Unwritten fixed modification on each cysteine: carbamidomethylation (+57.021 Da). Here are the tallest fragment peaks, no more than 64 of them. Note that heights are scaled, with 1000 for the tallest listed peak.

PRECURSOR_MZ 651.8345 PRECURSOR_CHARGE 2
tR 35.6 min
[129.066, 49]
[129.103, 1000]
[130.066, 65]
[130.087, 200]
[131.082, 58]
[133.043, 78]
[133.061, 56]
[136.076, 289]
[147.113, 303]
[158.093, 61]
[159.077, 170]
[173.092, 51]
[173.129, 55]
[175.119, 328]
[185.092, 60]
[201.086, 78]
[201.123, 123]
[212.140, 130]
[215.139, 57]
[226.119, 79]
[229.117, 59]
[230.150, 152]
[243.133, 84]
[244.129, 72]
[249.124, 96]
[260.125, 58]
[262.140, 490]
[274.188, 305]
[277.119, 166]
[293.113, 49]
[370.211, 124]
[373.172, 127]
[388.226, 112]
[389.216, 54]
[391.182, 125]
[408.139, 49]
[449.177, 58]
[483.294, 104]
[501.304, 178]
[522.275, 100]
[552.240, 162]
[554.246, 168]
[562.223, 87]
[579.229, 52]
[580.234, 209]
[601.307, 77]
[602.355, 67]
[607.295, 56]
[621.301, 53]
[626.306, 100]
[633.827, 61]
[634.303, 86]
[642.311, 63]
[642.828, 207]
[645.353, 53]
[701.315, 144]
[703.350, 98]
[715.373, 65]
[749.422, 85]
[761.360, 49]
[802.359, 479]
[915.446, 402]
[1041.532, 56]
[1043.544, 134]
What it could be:
  TGTKITFYEDK | 99%
Molecular formula: C59H91N13O20
Precursor mass error: +3.2 ppm
Cleavages seen: 10 of 10
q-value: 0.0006
Measured neutral mass: 1301.654 Da
Explained peaks: 129.103: y1-H2O | 262.140: y2 | 802.359: y6 | 915.446: y7 | 147.113: y1 | 136.076: Y immonium | 642.828: p-H2O++ | 130.087: y1-NH3 | 501.304: b5 | 159.077: b2 | 554.246: y4 | 230.150: internal TK | 701.315: y5 | 1043.544: y8 | 212.140: internal TK-H2O | 373.172: y3-H2O | 391.182: y3 | 370.211: b4-H2O | 483.294: b5-H2O | 522.275: y8++ | 249.124: internal TF | 749.422: b7 | 601.307: y10++ | 244.129: y2-H2O | 602.355: b6 | 131.082: a2 | 260.125: b3 | 215.139: internal IT | 1041.532: b9 | 408.139: internal YED | 293.113: internal YE

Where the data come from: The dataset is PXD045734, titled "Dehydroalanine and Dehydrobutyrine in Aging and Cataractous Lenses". Organism: Homo sapiens. The sample: material: lens fiber cells; extract: urea-insoluble fraction; lens region: inner nucleus. For digestion, trypsin was used. Precursors were fragmented using HCD; instrument: Q Exactive.